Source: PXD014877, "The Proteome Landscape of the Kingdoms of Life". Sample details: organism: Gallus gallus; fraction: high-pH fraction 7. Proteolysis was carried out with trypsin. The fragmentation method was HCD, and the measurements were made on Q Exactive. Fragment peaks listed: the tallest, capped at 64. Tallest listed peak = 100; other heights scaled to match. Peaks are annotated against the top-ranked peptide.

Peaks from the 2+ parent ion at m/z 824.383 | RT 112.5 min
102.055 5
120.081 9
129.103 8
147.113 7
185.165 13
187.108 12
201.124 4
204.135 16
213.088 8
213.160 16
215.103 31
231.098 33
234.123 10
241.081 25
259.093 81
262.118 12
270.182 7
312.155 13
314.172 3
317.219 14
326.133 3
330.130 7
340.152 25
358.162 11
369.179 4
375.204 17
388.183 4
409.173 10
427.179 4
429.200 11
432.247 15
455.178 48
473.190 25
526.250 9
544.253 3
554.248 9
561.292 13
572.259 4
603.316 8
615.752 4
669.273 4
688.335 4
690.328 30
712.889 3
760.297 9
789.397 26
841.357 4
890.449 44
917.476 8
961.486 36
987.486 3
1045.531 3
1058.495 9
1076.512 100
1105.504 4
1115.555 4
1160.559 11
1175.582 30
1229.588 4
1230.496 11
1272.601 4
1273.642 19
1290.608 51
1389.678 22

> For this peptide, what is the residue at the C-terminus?
Lysine, written K.

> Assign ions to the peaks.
[(102.06, "a1"), (129.10, "y1-18"), (147.11, "y1"), (187.11, "y2-17"), (201.12, "int TV"), (204.14, "y2"), (215.10, "int VD"), (231.10, "a2"), (241.08, "b2-18"), (259.09, "b2"), (314.17, "int VDV"), (317.22, "y3"), (330.13, "int DVD"), (340.15, "b3-18"), (358.16, "b3"), (429.20, "int VDVD"), (432.25, "y4"), (455.18, "b4-18"), (473.19, "b4"), (554.25, "b5-18"), (561.29, "y5"), (572.26, "b5"), (669.27, "b6-18"), (690.33, "y6"), (789.40, "y7"), (841.36, "b8-18"), (890.45, "y8"), (961.49, "y9"), (1058.50, "y10-18"), (1076.51, "y10"), (1175.58, "y11"), (1272.60, "y12-18"), (1290.61, "y12"), (1389.68, "y13")]

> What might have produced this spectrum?
EEVDVDATVEEDLGK (confidence 0.99)